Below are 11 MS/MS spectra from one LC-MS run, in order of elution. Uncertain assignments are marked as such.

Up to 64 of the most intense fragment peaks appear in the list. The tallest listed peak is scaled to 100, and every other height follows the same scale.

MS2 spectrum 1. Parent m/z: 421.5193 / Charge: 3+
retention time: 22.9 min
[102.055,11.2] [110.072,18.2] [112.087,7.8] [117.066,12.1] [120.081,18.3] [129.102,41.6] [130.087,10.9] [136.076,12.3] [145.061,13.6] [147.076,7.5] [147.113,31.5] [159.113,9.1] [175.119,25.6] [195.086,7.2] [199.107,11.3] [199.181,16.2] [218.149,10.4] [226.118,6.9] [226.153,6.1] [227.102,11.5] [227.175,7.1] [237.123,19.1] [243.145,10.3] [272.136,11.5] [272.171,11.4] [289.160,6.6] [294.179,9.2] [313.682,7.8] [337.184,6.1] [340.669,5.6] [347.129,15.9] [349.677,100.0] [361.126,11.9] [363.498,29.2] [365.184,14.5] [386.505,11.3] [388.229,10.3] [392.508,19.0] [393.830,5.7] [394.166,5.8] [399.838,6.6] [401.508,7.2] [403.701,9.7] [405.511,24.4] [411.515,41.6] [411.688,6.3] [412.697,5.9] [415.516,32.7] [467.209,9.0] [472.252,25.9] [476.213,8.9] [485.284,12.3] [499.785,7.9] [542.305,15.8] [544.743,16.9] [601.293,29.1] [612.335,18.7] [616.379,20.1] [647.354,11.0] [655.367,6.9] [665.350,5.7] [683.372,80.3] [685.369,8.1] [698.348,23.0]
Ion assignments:
mz,ion
415.516,precursor-H2O 3+
363.498,y9 3+
175.119,y1
392.508,y10 3+
110.072,immonium H
544.743,y9 2+
542.305,y5
485.284,y4
361.126,b6 2+
272.136,y2-NH3
102.055,immonium E
243.145,y4 2+
388.229,y3
467.209,y8-H2O 2+
476.213,y8 2+
112.087,immonium R-NH3
147.076,a2
289.160,y2
411.688,y7 2+
Peptide matches:
#1 SSHELEGPVNR, carrying a calcium ion in place of two protons (+37.947 Da) at an undetermined site, 0.90

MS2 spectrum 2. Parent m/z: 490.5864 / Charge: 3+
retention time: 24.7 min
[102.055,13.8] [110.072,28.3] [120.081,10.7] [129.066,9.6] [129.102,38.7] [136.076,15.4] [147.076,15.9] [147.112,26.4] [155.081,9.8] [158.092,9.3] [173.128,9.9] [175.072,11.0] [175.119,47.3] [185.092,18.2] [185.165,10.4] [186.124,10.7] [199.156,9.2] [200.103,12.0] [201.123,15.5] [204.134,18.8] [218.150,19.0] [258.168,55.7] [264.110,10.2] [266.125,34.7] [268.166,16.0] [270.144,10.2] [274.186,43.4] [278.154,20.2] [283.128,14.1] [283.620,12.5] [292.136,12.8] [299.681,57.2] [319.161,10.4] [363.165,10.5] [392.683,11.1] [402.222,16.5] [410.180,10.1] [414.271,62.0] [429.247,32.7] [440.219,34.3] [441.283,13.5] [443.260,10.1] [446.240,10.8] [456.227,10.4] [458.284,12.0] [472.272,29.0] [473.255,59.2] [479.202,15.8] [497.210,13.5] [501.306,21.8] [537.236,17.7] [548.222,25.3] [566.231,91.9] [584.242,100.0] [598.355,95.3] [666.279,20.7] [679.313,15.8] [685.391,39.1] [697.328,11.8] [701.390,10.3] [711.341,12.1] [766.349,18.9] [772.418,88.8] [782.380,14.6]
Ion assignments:
mz,ion
584.242,b6
598.355,y6
566.231,b6-H2O
772.418,y8
414.271,y4
299.681,y6 2+
685.391,y7
129.102,y1-H2O
266.125,b2
110.072,immonium H
147.112,y1
501.306,y5
218.150,y2
766.349,b8-H2O
185.092,int SP
268.166,int PVA
147.076,int SS-CO
679.313,b7-H2O
479.202,b5-H2O
201.123,y2-NH3
497.210,b5
283.620,b6-H2O 2+
697.328,b7
392.683,b8 2+
175.072,int SS
410.180,b4
443.260,y9 2+
Peptide matches:
#1 HQGSSSISSPSPVAK at M+1, 0.99

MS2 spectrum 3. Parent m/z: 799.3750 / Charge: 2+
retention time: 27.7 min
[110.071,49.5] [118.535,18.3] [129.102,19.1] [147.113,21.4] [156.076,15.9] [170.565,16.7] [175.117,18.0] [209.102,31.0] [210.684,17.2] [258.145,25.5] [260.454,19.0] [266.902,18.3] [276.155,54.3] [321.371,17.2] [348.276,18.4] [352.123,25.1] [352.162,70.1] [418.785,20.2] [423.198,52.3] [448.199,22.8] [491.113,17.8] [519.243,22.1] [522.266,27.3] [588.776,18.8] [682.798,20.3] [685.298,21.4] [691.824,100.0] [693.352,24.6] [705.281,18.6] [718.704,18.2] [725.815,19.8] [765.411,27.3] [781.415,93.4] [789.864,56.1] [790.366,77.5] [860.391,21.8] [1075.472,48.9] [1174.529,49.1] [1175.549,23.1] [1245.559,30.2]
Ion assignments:
mz,ion
691.824,y13 2+
790.366,precursor-NH3 2+
352.162,b3
789.864,precursor-H2O 2+
276.155,y2
423.198,b4
110.071,immonium H
1174.529,y11
1075.472,y10
209.102,int HA
522.266,b5
258.145,y2-H2O
448.199,y4
519.243,y5
860.391,y8
147.113,y1
725.815,b14 2+
129.102,y1-H2O
Peptide matches:
#1 VDHAVNTHGFAGDEK at M+1, 0.99

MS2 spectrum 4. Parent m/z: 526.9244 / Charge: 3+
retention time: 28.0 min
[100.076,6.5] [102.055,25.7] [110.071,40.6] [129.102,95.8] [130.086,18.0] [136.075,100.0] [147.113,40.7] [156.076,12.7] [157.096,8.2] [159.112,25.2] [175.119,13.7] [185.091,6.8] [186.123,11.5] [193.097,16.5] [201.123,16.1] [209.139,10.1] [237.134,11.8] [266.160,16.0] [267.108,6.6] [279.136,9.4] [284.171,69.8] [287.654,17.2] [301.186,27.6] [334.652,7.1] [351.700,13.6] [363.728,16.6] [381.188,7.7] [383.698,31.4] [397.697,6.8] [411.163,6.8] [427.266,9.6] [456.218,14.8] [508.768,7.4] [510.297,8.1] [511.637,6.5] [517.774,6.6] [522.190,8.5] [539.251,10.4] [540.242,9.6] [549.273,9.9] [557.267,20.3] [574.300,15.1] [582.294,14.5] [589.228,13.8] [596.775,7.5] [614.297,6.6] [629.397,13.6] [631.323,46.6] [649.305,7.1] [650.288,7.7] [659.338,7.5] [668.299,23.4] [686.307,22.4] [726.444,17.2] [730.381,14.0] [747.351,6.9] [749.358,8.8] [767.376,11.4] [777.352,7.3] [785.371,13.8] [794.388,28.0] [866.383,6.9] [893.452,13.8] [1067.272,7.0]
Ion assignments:
mz,ion
136.075,immonium Y
129.102,y1-H2O
284.171,y2
631.323,b6
147.113,y1
110.071,immonium H
794.388,b7
102.055,immonium E
668.299,y6-H2O
686.307,y6
557.267,y5
130.086,y1-NH3
287.654,b5 2+
266.160,y2-H2O
574.300,b5
456.218,y4
893.452,b8
785.371,y7
539.251,y5-H2O
427.266,b4
540.242,y5-NH3
279.136,y5 2+
381.188,y3-H2O
777.352,b7-NH3
334.652,y6-H2O 2+
397.697,b7 2+
411.163,int TGN[Deamidated]H
614.297,b6-NH3
Peptide matches:
#1 KNIAM[Oxidation]GYVETGN[Deamidated]HK, 0.98

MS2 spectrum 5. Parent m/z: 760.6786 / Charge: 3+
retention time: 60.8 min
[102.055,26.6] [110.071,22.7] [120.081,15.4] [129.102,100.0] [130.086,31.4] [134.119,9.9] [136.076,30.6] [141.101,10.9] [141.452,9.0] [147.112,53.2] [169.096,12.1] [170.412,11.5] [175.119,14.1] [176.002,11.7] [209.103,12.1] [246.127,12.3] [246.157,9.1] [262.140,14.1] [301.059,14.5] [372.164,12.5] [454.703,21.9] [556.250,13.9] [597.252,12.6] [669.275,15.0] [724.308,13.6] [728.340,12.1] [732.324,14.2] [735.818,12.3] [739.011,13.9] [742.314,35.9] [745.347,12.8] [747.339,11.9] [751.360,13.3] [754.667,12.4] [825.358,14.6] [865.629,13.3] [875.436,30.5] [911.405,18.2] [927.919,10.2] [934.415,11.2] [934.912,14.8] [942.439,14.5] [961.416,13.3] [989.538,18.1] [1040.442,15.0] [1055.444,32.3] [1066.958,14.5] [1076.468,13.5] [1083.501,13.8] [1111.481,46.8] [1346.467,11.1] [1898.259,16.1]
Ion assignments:
mz,ion
129.102,y1-H2O
147.112,y1
1111.481,y9
1055.444,b8
130.086,y1-NH3
136.076,immonium Y
102.055,immonium E
454.703,b7-H2O 2+
911.405,y7
120.081,immonium F
1040.442,y8
669.275,y5
825.358,b6
1066.958,b17 2+
262.140,y2
556.250,y9 2+
739.011,precursor-CH4SO 3+
754.667,precursor-NH3 3+
927.919,b15 2+
Peptide matches:
#1 KC[Carbamidomethyl]IEM[Oxidation]FTEIAENKEDYDK at M+1, 0.99

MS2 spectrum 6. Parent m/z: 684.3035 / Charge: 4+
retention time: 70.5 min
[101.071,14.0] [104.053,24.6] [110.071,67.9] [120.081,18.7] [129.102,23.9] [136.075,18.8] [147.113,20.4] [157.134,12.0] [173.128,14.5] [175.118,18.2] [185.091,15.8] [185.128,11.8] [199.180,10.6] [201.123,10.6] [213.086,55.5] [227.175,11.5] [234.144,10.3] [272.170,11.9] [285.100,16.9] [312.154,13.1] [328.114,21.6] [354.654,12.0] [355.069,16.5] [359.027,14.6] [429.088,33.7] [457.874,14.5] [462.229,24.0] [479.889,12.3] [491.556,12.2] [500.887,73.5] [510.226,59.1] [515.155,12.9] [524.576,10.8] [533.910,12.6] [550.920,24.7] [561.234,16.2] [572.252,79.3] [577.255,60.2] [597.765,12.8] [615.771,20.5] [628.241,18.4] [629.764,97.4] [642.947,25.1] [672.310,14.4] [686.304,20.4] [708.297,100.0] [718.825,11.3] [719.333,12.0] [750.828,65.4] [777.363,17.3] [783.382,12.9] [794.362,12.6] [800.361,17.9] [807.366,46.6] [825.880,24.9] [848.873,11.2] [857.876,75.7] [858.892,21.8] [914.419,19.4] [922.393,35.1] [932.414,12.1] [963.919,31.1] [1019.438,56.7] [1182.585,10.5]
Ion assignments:
mz,ion
708.297,y6
629.764,b11 2+
572.252,b15 3+
857.876,b15 2+
500.887,b13 3+
110.071,immonium H
750.828,b13 2+
577.255,y5
510.226,y9 2+
1019.438,y9
213.086,int DP
807.366,y7
922.393,y8
963.919,b17 2+
642.947,b17 3+
104.053,immonium M
462.229,y4
129.102,y1-H2O
328.114,int DPD
147.113,y1
686.304,b12 2+
628.241,b5
800.361,b14 2+
285.100,b2
561.234,b10 2+
185.091,int DP-CO
457.874,b12 3+
312.154,int VDP
515.155,b4
533.910,b14 3+
354.654,y6 2+
848.873,b15-H2O 2+
234.144,y2
Peptide matches:
#1 HM[Oxidation]DDLVGHAEHLEVDPDVMDNNSK at M+1, 0.85
#2 H[Oxidation]MDDLVGHAEHLEVDPDVMDNNSK at M+1, 0.10
These differ only in where the modification sits.

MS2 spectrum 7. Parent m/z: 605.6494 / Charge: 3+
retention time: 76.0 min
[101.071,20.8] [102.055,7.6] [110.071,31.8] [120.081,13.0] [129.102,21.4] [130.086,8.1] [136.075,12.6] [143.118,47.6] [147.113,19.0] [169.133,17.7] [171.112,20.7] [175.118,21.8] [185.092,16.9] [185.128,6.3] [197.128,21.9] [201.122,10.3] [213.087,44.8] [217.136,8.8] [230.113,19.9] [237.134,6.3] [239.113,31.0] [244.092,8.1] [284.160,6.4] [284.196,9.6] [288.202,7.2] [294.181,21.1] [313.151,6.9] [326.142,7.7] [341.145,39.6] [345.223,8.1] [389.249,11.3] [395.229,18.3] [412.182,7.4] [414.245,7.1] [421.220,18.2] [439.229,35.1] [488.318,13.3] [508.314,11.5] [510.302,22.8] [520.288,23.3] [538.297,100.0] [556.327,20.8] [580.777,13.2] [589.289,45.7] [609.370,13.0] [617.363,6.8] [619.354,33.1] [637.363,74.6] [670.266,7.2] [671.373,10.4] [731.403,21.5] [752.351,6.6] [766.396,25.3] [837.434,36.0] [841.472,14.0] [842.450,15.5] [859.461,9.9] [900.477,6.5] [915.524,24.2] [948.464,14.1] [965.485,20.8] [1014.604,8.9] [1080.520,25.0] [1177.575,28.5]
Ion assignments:
mz,ion
538.297,b5
637.363,b6
589.289,b11 2+
213.087,int PD
341.145,int PDQ
837.434,y7
439.229,b4
619.354,b6-H2O
110.071,immonium H
239.113,b2
1177.575,b11
766.396,y6
1080.520,y9
520.288,b5-H2O
510.302,a5
197.128,int VP
129.102,y1-H2O
294.181,y2
101.071,immonium Q
965.485,y8
147.113,y1
395.229,y3
421.220,b4-H2O
169.133,int VP-CO
185.092,int PD-CO
948.464,y8-NH3
580.777,b11-NH3 2+
120.081,immonium F
609.370,a6
508.314,y4
201.122,int SL
244.092,int DQ
130.086,y1-NH3
326.142,b3
102.055,immonium E
412.182,int PDQA
670.266,int PDQAEE
Peptide matches:
#1 HTSLVVPDQAEELTFK at M+1, 0.99

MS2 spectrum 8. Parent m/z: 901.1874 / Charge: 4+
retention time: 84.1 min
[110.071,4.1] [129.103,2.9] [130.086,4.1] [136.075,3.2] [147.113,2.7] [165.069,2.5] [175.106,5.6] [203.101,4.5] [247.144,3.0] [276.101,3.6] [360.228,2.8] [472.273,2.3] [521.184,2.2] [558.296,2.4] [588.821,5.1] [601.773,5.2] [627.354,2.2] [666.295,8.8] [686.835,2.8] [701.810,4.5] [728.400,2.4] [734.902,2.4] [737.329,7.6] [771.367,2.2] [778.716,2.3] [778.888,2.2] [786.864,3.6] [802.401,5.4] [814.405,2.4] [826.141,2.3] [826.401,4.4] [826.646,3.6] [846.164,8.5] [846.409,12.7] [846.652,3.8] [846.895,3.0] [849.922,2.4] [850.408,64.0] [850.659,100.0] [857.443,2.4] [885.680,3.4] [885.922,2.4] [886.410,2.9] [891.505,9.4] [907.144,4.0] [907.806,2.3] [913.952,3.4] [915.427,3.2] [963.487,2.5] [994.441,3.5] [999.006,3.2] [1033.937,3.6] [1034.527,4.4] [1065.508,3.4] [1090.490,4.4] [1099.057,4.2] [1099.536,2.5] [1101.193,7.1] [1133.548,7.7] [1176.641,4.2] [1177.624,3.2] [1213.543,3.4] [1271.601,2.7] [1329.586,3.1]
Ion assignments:
mz,ion
850.659,y33 4+ isotope
850.408,y33 4+
1133.548,y33 3+
1101.193,y32 3+
175.106,a2
802.401,y24 3+
203.101,b2
1034.527,y21 2+
1099.057,y22 2+
110.071,immonium H
913.952,y18 2+
136.075,immonium Y
915.427,b26 3+
999.006,y20 2+
686.835,y13 2+
1271.601,y12
963.487,y19 2+
849.922,y17 2+
728.400,y8
558.296,y6
857.443,y9
814.405,y16 2+
826.141,y32 4+
778.716,y23 3+
778.888,y15 2+
Peptide matches:
#1 TTPPEENALQDAHEAAVQAALATYNHEAVGTGAPR at M+1, 0.80
#2 TTPPEEN[Deamidated]ALQDAHEAAVQAALATYNHEAVGTGAPR, 0.15
Either deamidation, or the instrument picked a heavier isotope.

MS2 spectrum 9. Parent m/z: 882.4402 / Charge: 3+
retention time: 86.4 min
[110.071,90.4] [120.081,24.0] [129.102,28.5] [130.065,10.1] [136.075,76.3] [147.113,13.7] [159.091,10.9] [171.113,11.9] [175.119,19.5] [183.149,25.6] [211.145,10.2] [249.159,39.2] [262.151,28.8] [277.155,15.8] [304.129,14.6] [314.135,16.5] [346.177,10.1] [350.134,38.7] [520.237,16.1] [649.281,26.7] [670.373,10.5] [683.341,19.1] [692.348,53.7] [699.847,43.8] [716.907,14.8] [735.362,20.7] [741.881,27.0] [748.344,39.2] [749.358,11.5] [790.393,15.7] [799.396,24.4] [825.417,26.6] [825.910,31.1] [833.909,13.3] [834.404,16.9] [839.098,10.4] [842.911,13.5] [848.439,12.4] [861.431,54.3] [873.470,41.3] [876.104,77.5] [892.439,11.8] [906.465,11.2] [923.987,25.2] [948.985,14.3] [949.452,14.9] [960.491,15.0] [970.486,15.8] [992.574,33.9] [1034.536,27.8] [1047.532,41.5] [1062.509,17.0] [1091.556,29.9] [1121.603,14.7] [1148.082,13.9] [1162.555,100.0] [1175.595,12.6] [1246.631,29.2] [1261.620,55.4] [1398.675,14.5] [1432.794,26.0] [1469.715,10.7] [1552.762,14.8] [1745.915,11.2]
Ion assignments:
mz,ion
1162.555,y10
110.071,immonium H
876.104,precursor-H2O 3+
136.075,immonium Y
1261.620,y11
861.431,y7
692.348,b12 2+
699.847,y12 2+
1047.532,y9
249.159,int YL-CO
748.344,y6
350.134,b3
1091.556,y19 2+
1246.631,b11
262.151,y2
1034.536,y18 2+
741.881,b13 2+
649.281,y5
799.396,b14 2+
735.362,y13 2+
175.119,y1
683.341,b12-H2O 2+
1062.509,b9
834.404,b7
520.237,y4
277.155,int YL
970.486,y17 2+
790.393,b14-H2O 2+
960.491,y8
1398.675,y12
948.985,b17 2+
1148.082,y20 2+
842.911,b15 2+
833.909,b15-H2O 2+
1175.595,b10
848.439,y15 2+
892.439,b16 2+
1469.715,y13
839.098,y22 3+
Peptide matches:
#1 EGYLNKEDLIAHVDSVLVEEESR at M+1, 0.99

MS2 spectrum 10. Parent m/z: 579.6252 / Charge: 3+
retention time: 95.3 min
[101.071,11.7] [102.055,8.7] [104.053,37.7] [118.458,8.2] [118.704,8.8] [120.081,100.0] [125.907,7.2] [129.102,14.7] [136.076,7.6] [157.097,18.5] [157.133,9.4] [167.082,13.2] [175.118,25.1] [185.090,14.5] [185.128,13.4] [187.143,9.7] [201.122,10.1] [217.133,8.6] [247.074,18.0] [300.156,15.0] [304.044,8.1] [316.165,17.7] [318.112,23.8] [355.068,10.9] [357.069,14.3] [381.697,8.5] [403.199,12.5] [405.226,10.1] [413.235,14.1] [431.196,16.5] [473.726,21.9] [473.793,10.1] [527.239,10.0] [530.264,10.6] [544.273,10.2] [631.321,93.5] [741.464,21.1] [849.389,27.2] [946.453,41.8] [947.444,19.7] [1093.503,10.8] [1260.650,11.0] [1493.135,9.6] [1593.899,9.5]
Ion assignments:
mz,ion
120.081,immonium F
631.321,y5
946.453,y8
104.053,immonium M
849.389,y7
175.118,y1
318.112,b3
473.726,y8 2+
157.097,int PS-CO
247.074,b2
316.165,y5 2+
431.196,b4
300.156,int DAI
185.090,int PS
413.235,int DAIL
185.128,int AI
167.082,int PS-H2O
403.199,a4
1093.503,y9
544.273,b5
405.226,y3
157.133,int AI-CO
102.055,immonium E
Peptide matches:
#1 MDAILVFPSMPEVMR at M+1, 0.99

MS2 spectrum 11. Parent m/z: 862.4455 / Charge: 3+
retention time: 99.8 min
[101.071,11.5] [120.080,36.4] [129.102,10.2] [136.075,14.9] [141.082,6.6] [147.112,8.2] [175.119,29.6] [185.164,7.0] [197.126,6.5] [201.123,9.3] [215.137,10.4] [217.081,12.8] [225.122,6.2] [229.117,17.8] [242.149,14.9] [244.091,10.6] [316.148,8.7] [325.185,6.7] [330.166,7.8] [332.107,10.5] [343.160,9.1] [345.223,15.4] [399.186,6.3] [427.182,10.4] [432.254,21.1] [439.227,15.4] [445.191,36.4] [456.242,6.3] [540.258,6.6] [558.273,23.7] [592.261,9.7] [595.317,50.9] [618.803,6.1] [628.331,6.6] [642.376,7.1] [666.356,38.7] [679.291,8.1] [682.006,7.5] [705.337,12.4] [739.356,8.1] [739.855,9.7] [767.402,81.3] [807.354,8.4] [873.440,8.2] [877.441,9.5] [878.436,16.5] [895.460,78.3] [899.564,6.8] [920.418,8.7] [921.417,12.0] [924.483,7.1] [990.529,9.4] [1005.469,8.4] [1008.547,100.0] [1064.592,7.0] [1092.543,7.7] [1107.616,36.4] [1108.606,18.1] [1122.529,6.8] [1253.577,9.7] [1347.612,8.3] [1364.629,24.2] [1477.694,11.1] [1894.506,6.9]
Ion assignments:
mz,ion
1008.547,y9
767.402,y7
895.460,y8
595.317,y5
666.356,y6
120.080,immonium F
1107.616,y10
445.191,b4
175.119,y1
1364.629,b12
558.273,b5
432.254,y4
229.117,b2
878.436,y8-NH3
439.227,y8-H2O 2+
345.223,y3
242.149,int QL
136.075,immonium Y
217.081,int SE
705.337,b6
921.417,b8
101.071,immonium Q
1477.694,b13
244.091,int DQ
332.107,int DSE
427.182,b4-H2O
877.441,y8-H2O
990.529,y9-H2O
201.123,a2
343.160,int VDQ
316.148,b3
330.166,int SEI
540.258,b5-H2O
456.242,int VDQL
Peptide matches:
#1 IDSEIFTDTVDQLVIQTAYSGLR at M+1, 0.99

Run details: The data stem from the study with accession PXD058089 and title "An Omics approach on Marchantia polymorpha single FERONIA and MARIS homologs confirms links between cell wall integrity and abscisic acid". The biological source of the sample is Marchantia polymorpha. Experimental condition: run type: fraction series; material: thallus with rhizoids; pooled conditions: Tak-1, Tak-2, Mpfer-1, Mpmri-1; extract: strong cation exchange fractionation; fraction: SCX fraction 8. The proteins had been digested by trypsin. The mass spectrometer used was Q Exactive Plus, with HCD as the fragmentation method.